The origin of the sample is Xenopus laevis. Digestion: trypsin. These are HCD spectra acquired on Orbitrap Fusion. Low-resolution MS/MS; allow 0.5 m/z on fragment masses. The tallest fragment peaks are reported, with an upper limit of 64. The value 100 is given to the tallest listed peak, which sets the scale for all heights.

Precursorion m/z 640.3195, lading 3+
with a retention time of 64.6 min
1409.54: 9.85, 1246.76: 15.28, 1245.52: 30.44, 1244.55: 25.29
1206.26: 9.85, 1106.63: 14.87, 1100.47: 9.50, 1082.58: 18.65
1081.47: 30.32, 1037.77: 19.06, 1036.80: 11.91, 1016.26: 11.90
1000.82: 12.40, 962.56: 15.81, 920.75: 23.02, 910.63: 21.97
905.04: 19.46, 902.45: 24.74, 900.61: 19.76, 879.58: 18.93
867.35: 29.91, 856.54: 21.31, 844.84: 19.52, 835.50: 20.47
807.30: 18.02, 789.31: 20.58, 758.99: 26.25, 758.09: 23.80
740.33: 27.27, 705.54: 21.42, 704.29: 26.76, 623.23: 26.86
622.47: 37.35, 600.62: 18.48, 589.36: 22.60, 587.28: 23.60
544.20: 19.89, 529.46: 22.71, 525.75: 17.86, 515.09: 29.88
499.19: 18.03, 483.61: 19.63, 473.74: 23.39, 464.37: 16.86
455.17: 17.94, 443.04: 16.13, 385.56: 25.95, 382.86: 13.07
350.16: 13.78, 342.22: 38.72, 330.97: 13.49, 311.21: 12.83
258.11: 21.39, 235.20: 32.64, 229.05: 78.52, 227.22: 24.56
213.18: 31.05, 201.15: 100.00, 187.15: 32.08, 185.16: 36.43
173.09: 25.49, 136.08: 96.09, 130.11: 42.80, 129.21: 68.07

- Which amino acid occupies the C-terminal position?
  Lysine, i.e. K.

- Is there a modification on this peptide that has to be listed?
  The answer is no.

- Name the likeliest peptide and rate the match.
  DLLVAYYDVDYEKNAK, confident

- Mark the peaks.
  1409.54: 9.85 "none", 1246.76: 15.28 "none", 1245.52: 30.44 "none", 1244.55: 25.29 "y10"
1206.26: 9.85 "none", 1106.63: 14.87 "none", 1100.47: 9.50 "none", 1082.58: 18.65 "y9 iso1"
1081.47: 30.32 "y9", 1037.77: 19.06 "none", 1036.80: 11.91 "none", 1016.26: 11.90 "none"
1000.82: 12.40 "none", 962.56: 15.81 "none", 920.75: 23.02 "none", 910.63: 21.97 "none"
905.04: 19.46 "none", 902.45: 24.74 "y15^2", 900.61: 19.76 "none", 879.58: 18.93 "none"
867.35: 29.91 "y7", 856.54: 21.31 "none", 844.84: 19.52 "none", 835.50: 20.47 "none"
807.30: 18.02 "none", 789.31: 20.58 "y13^2", 758.99: 26.25 "none", 758.09: 23.80 "none"
740.33: 27.27 "y12^2", 705.54: 21.42 "none", 704.29: 26.76 "y11^2", 623.23: 26.86 "none"
622.47: 37.35 "y10^2", 600.62: 18.48 "none", 589.36: 22.60 "y5", 587.28: 23.60 "none"
544.20: 19.89 "none", 529.46: 22.71 "none", 525.75: 17.86 "none", 515.09: 29.88 "none"
499.19: 18.03 "none", 483.61: 19.63 "y8^2", 473.74: 23.39 "none", 464.37: 16.86 "none"
455.17: 17.94 "none", 443.04: 16.13 "none", 385.56: 25.95 "none", 382.86: 13.07 "none"
350.16: 13.78 "none", 342.22: 38.72 "b3", 330.97: 13.49 "none", 311.21: 12.83 "none"
258.11: 21.39 "none", 235.20: 32.64 "none", 229.05: 78.52 "b2", 227.22: 24.56 "none"
213.18: 31.05 "none", 201.15: 100.00 "a2", 187.15: 32.08 "none", 185.16: 36.43 "none"
173.09: 25.49 "none", 136.08: 96.09 "immonium Y", 130.11: 42.80 "none", 129.21: 68.07 "none"

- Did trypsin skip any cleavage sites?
  1 (after K13).